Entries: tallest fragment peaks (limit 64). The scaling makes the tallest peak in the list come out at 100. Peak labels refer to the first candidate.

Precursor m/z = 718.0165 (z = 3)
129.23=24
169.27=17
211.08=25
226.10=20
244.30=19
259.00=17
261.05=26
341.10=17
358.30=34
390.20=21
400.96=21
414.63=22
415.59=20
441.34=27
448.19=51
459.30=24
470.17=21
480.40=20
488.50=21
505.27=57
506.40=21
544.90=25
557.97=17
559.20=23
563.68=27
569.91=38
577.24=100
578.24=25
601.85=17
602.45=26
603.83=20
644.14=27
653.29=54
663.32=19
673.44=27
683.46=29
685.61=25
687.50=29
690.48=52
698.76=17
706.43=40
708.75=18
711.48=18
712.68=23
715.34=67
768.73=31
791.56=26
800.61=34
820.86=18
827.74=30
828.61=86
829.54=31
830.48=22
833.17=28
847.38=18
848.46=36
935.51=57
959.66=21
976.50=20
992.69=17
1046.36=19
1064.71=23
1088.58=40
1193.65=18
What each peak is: 448.19 y(4); 577.24 y(5); 690.48 y(6); 791.56 y(7); 848.46 y(8); 935.51 y(9); 1064.71 y(10); 1193.65 y(11); 602.45 b(6); 715.34 b(7); 358.30 b(7)++; 828.61 b(8); 959.66 b(9); 480.40 b(9)++; 1088.58 b(10); 544.90 b(10)++; 653.29 b(12)++; 559.20 y(5)-H2O; 211.08 b(2)-NH3; 578.24 y(5) isotope; 829.54 b(8) isotope
Proposed sequence: ARPGYGLIMEESGTIEGTDR (confidence 99%)
Theoretical neutral mass: 2151.0266 Da
Precursor error: +0.5 ppm
Cleavages seen: 11 of 19
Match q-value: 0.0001
Observed mass: 2151.028 Da
Residues the ladder does not order: A1-G6, G17-R20

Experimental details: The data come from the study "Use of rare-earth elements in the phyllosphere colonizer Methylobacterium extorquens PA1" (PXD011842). The origin of the sample is Methylorubrum extorquens PA1. Sample conditions: strain: PA1; material: bacterial cells; setting: in planta (Arabidopsis thaliana phyllosphere). Digest: trypsin. Acquired on Orbitrap Fusion with HCD. Fragments were measured at unit resolution, so match them within 0.5 m/z.